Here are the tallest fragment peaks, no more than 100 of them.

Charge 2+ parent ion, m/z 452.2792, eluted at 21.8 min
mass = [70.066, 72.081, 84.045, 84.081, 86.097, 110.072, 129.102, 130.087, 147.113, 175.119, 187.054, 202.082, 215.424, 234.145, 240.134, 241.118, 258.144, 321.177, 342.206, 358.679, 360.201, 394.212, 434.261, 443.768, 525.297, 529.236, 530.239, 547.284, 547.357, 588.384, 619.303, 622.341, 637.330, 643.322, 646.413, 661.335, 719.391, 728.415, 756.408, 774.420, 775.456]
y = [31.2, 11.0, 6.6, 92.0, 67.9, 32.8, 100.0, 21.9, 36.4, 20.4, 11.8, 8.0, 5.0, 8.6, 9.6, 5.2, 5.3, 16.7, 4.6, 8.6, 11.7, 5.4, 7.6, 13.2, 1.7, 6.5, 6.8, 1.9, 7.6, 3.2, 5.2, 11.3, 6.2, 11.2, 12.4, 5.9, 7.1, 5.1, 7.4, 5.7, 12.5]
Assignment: KEVLISSK 0.99
Mods: none; Precursor error: +0.2 ppm; Matched intensity: 65%; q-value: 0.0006; Protein match: Telomere-associated protein RIF1 (Rif1, Q6PR54); Protein positions: 1170-1177; Organism: Mus musculus; Observed mass: 902.544 Da; Stretches of unproven order: V3-L4
Peak annotations: 72.081 [immonium V] | 84.045 [immonium E-H2O] | 84.081 [immonium K-NH3] | 86.097 [immonium L/I] | 129.102 [y1-H2O] | 130.087 [y1-NH3] | 147.113 [y1] | 234.145 [y2] | 240.134 [b2-H2O] | 241.118 [b2-NH3] | 258.144 [b2] | 321.177 [y3] | 434.261 [y4] | 443.768 [prec-NH3 2+] | 646.413 [y6] | 775.456 [y7]

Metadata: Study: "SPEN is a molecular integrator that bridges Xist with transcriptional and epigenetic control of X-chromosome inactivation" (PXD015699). Biological source: Mus musculus. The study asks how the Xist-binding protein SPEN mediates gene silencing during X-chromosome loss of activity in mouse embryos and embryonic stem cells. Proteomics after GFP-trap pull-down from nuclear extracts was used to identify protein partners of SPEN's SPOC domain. The digestion used trypsin. These are HCD spectra acquired on Q Exactive HF-X.